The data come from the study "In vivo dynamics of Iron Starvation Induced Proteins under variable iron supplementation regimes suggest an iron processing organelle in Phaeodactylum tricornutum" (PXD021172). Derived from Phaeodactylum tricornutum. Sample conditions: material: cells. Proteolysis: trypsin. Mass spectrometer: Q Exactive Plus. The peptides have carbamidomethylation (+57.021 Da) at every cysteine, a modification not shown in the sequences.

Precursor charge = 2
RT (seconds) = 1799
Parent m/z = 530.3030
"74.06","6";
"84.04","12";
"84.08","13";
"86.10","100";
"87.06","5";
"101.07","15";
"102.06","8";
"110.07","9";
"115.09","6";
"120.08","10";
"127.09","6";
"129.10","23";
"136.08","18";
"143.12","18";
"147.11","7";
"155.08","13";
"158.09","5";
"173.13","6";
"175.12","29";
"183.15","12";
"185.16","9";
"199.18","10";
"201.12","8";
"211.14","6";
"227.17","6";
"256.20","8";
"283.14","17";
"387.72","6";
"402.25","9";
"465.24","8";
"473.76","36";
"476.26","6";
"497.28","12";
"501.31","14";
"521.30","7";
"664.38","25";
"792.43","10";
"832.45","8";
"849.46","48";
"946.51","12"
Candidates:
  LPGQYVQVR	secure, 99%
PTMs: none; Calculated monoisotopic mass: 1058.5873 Da; Error: +3.9 ppm; Share of listed intensity explained: 69%; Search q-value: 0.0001; Order not shown by the fragments: Q7-V8
Identified fragments:
175.12: y1
402.25: y3
501.31: y4
664.38: y5
792.43: y6
849.46: y7
946.51: y8
473.76: y8 2+
211.14: b2
158.09: y1-NH3
465.24: y8-NH3 2+
183.15: a2
521.30: p-H2O 2+
127.09: int. PG-CO
155.08: int. PG
283.14: int. PGQ
84.04: immonium Q-NH3
86.10: immonium L/I
101.07: immonium Q
136.08: immonium Y